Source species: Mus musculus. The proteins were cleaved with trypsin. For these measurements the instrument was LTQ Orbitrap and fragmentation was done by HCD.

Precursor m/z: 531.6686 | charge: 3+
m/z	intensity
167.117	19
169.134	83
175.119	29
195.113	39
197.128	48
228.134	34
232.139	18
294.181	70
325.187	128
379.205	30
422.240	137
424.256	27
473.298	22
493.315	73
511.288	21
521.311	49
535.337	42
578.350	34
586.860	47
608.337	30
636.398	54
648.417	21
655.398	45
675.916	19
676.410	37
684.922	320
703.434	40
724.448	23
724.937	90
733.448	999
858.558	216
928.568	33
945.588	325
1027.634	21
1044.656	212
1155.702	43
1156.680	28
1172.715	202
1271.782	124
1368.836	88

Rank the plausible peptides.
[Dimethyl]-VPPVQVSPLIK[Dimethyl]FGR (0.90)

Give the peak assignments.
{"internal PP-CO": 167.12, "internal PV-CO": 169.13, "y_1": 175.12, "internal PP": 195.11, "internal PV": 197.13, "internal VQ": 228.13, "y_2": 232.14, "internal PPV": 294.18, "internal PVQ": 325.19, "y_3": 379.21, "internal PPVQ": 422.24, "internal PVQV": 424.26, "y_8++": 473.30, "internal PVQVS": 511.29, "internal PPVQV": 521.31, "y_4": 535.34, "y_10-NH3++": 578.35, "y_10++": 586.86, "internal PPVQVS": 608.34, "y_11++": 636.40, "y_12-H2O++": 675.92, "y_12-NH3++": 676.41, "y_12++": 684.92, "y_13-H2O++": 724.45, "y_13-NH3++": 724.94, "y_13++": 733.45, "y_7": 858.56, "b_9": 945.59, "y_9-NH3": 1027.63, "y_9": 1044.66, "y_10-NH3": 1155.70, "y_10": 1172.72, "y_11": 1271.78, "y_12": 1368.84}

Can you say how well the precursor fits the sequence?
Theoretical m/z = 531.6677, thus error = +1.6 ppm.

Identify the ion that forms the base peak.
The ion y_13++ accounts for m/z 733.448: the last 13 residues (PPVQVSPLIKFGR), charge 2+.